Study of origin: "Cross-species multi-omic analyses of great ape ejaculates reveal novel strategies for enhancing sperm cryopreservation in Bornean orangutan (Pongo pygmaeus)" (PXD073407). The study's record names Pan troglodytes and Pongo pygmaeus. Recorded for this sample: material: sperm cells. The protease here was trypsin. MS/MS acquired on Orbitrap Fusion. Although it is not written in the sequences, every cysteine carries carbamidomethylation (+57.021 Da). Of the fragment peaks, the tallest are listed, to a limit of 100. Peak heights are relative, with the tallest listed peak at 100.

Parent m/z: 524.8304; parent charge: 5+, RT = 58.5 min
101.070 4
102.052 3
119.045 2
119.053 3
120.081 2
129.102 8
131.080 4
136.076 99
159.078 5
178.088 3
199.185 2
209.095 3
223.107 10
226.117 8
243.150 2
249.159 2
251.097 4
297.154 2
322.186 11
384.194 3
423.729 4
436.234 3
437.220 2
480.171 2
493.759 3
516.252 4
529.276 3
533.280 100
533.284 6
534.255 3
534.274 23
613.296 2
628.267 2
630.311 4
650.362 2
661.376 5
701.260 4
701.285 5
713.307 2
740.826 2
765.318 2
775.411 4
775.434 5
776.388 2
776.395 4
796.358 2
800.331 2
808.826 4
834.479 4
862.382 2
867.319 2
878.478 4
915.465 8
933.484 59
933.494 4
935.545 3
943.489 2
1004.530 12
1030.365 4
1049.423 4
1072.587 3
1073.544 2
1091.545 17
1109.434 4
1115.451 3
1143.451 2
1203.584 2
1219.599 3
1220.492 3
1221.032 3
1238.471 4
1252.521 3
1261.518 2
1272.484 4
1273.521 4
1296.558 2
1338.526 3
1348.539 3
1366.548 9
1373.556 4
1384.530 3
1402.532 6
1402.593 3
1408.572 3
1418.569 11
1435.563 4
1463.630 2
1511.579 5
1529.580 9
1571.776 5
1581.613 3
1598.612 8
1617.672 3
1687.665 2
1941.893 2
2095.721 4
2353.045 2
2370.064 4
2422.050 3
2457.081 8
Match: YSNDGAALAELEEQSASANKPNFR, carrying a calcium ion in place of two protons (+37.947 Da) at an undetermined site
Assignment confidence: 90%
Measured neutral mass: 2619.116 Da
Interpreted peaks: 101.070 [immonium Q], 120.081 [immonium F], 136.076 [immonium Y], 223.107 [a2], 251.097 [b2], 322.186 [y2], 423.729 [y7^2+], 436.234 [y3], 480.171 [b4], 493.759 [y9-18^2+], 516.252 [y4-17], 533.284 [y4], 661.376 [y5], 775.411 [y6], 915.465 [y8-18], 933.494 [y8], 1004.530 [y9], 1030.365 [b10], 1073.544 [y10-18], 1091.545 [y10], 1143.451 [b11], 1219.599 [y11], 1272.484 [b12], 1384.530 [b13-17], 1511.579 [b14-18], 1529.580 [b14], 1598.612 [b15-18], 1687.665 [b16], 1941.893 [y17], 2353.045 [y22-17], 2370.064 [y22], 2457.081 [y23]